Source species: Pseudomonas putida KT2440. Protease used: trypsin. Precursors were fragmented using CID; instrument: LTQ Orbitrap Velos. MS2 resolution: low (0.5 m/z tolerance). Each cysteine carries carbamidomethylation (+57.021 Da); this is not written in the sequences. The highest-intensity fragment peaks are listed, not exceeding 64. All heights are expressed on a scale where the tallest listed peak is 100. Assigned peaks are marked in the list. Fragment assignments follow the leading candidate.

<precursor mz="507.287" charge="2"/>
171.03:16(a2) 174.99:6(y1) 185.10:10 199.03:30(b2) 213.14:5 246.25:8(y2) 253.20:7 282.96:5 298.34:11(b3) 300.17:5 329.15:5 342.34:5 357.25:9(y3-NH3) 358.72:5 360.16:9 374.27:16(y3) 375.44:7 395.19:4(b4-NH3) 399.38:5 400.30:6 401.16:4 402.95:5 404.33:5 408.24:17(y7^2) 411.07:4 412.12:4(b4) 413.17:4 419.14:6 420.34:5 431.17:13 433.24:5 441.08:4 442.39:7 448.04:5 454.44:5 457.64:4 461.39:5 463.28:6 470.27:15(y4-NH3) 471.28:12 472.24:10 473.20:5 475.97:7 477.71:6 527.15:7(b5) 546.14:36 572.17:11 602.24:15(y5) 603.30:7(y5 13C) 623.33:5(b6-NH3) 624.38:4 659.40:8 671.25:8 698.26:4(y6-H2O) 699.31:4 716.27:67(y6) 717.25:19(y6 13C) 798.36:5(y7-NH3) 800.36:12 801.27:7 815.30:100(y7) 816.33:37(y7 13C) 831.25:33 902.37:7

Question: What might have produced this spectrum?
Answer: {"VVVNDIQAR": 0.99}

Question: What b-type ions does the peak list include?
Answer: b2, b3, b4 and b5.

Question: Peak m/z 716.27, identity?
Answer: m/z 716.27 is identified as y6, representing the last 6 residues (NDIQAR), charge 1+.

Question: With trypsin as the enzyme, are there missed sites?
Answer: None.